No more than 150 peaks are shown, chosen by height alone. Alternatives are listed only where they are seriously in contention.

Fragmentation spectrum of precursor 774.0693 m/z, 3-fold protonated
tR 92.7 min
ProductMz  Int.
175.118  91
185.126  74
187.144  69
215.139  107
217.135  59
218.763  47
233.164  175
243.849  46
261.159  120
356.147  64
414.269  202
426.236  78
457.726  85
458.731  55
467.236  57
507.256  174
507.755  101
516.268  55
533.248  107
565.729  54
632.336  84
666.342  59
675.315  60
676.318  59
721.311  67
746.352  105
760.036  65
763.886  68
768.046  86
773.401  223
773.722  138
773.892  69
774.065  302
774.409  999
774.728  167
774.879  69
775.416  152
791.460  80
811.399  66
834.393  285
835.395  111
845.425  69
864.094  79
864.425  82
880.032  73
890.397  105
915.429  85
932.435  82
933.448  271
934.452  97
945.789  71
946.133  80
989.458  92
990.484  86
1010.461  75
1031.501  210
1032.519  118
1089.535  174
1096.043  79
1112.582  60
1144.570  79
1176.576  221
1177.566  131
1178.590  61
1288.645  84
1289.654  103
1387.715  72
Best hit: RIEEM[Oxidation]AVSVLSGVVSDEAERK (confidence 0.99)
Matched intensity: 35%
Protein match: Acyl-CoA dehydrogenase (BATR1942_02810, A0ABM5LUK9)
Protein positions: 515-535
Taxon: Bacillus atrophaeus
Measured neutral mass: 2319.186 Da
Stretches of unproven order: R1-M5, S15-D16, E17-K21
Ions assigned: y5+ = 632.34 | y7+ = 834.39 | y8+ = 933.45 | y8++ = 467.24 | y9+ = 1032.52 | y10+ = 1089.54 | y11+ = 1176.58 | y12+ = 1289.65 | b5+ = 675.32 | b6+ = 746.35 | b7+ = 845.43 | b8+ = 932.44 | b9+ = 1031.50 | b9++ = 516.27 | b12+ = 1288.65 | b13+ = 1387.72 | b8-NH3+ = 915.43 | b8-H2O++ = 457.73 | b9-H2O++ = 507.26 | precursor-H2O+++ = 768.05 | b9-H2O++ iso1 = 507.76 | y7+ iso1 = 835.40 | y8+ iso1 = 934.45

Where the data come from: The biological source of the sample is Bacillus atrophaeus ATCC 9372. Digestion: trypsin. Instrument used: Q Exactive HF.